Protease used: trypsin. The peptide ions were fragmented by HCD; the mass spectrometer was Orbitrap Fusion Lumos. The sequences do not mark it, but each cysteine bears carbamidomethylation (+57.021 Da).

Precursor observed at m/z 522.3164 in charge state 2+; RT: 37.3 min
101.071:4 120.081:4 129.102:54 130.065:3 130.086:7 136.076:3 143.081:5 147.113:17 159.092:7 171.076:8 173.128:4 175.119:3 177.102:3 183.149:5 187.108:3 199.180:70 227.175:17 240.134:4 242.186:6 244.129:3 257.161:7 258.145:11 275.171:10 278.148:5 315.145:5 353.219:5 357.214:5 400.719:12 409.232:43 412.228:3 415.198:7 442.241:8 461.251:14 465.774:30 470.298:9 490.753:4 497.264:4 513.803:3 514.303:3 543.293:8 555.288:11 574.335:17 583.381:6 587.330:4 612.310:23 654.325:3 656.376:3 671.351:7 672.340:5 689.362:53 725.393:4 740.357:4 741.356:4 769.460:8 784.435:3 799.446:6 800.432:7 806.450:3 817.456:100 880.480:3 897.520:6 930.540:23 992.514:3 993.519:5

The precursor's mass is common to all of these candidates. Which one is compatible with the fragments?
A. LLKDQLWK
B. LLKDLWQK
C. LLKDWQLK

Option B: LLKDLWQK. Matched fragment ions of the b and y series: 10 for A, 14 for B and 12 for C.

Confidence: 0.99
Ion assignments: 147.113 [y1], 275.171 [y2], 461.251 [y3], 574.335 [y4], 689.362 [y5], 817.456 [y6], 409.232 [y6++], 930.540 [y7], 465.774 [y7++], 227.175 [b2], 470.298 [b4], 583.381 [b5], 769.460 [b6], 897.520 [b7], 129.102 [y1-H2O], 130.086 [y1-NH3], 257.161 [y2-H2O], 258.145 [y2-NH3], 671.351 [y5-H2O], 672.340 [y5-NH3], 799.446 [y6-H2O], 800.432 [y6-NH3], 400.719 [y6-NH3++], 199.180 [a2], 513.803 [prec-NH3++], 242.186 [internal-LK], 244.129 [internal-KD], 315.145 [internal-WQ], 357.214 [internal-LKD], 415.198 [internal-DLW], 543.293 [internal-KDLW], 101.071 [imm. Q], 159.092 [imm. W], 514.303 [prec-NH3++ iso1]